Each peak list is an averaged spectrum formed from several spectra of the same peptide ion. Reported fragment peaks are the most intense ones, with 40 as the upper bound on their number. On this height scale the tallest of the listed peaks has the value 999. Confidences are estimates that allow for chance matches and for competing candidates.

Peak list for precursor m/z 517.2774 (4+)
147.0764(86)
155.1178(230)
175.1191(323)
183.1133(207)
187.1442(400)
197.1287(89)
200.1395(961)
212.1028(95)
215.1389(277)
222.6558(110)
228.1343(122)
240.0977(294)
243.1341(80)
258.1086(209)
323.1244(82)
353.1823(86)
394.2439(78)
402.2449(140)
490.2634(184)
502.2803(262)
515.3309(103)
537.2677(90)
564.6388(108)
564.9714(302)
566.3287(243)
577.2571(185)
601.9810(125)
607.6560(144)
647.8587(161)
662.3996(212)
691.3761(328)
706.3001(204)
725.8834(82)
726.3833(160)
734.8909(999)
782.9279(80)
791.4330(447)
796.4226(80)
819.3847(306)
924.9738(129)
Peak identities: y1 at 175.1191 | y3^2 at 222.6558 | y6^2 at 394.2439 | y8^2 at 502.2803 | y9^2 at 566.3287 | y10^2 at 647.8587 | y11^2 at 691.3761 | y12^2 at 734.8909 | y12^3 at 490.2634 | y13^2 at 791.4330 | b2 at 228.1343 | y12-H2O^2 at 725.8834 | y12-NH3^2 at 726.3833 | y13-NH3^2 at 782.9279 | a2 at 200.1395 | IT-CO internal at 187.1442 | IT-H2O internal at 197.1287 | IT internal at 215.1389 | EQ-H2O internal at 240.0977 | IE internal at 243.1341 | EQ internal at 258.1086
Top hit: NIEQISSYKSEITELRR (0.99)
Mods: none; Molecular formula: C88H148N26O31; Theoretical neutral mass: 2065.0804 Da; Share of listed intensity explained: 67%; Bond coverage: 10 of 16; Protein match: Keratin, type I cytoskeletal 10 (KRT10, P13645); Protein positions: 354-370; Order not shown by the fragments: N1-I2, E3-Q4, S10-E11, I12-E14, L15-R16

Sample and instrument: This one is from Homo sapiens. Frag. method: HCD.